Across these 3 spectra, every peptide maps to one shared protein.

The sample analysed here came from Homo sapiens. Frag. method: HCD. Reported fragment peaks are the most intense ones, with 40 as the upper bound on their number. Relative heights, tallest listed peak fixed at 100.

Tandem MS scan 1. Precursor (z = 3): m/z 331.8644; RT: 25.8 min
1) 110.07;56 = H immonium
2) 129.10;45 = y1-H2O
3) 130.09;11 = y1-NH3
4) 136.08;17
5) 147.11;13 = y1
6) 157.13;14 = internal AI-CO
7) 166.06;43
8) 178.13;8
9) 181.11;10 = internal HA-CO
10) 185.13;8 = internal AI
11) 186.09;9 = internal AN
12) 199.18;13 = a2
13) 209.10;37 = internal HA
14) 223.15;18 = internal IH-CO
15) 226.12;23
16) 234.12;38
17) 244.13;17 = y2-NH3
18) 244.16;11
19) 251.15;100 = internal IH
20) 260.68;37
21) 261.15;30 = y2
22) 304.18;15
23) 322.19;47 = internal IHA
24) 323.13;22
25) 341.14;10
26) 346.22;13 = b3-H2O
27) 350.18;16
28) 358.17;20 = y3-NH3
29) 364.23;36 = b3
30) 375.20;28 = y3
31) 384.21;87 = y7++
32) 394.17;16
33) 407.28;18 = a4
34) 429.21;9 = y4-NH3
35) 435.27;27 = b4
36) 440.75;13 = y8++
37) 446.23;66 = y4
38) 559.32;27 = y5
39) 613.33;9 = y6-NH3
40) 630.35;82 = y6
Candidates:
1) LIHAIANNK, near certain

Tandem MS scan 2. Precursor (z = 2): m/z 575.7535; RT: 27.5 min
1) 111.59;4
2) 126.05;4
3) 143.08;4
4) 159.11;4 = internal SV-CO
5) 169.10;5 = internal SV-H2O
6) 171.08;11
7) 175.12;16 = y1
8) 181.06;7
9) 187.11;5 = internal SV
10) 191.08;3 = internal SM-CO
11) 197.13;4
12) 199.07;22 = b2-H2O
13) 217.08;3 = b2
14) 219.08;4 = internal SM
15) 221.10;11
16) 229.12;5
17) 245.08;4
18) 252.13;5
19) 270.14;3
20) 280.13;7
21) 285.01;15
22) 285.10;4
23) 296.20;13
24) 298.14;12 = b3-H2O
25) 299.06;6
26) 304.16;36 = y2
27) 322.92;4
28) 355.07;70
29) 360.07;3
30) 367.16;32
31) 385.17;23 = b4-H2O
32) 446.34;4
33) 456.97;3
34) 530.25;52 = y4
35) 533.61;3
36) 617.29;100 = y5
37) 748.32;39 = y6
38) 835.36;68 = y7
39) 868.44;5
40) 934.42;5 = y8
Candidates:
1) ESVSMSPEER, near certain

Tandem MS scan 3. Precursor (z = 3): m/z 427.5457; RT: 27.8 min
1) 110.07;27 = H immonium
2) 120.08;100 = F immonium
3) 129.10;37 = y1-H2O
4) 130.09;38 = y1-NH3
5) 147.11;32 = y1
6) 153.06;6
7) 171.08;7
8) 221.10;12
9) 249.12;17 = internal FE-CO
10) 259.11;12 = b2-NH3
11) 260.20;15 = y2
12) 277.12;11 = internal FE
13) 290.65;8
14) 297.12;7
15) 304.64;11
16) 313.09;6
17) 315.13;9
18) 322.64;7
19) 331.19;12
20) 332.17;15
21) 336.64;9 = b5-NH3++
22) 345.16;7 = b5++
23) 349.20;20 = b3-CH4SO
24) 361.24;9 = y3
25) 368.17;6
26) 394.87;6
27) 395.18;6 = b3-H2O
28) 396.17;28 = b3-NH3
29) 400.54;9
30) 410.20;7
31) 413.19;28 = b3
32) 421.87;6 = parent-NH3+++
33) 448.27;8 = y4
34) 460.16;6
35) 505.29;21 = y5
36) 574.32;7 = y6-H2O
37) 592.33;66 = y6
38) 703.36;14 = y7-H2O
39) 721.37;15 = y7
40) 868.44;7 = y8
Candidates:
1) KM(+15.99)HFESGSTLK, near certain

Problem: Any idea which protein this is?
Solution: Ubiquitin carboxyl-terminal hydrolase isozyme L3 (UCHL3, P15374).

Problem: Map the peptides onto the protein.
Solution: LIHAIANNK (100-108), KMHFESGSTLK (110-120), ESVSMSPEER (125-134).

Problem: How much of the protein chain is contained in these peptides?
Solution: 13% of the protein: 30 of 230 residues.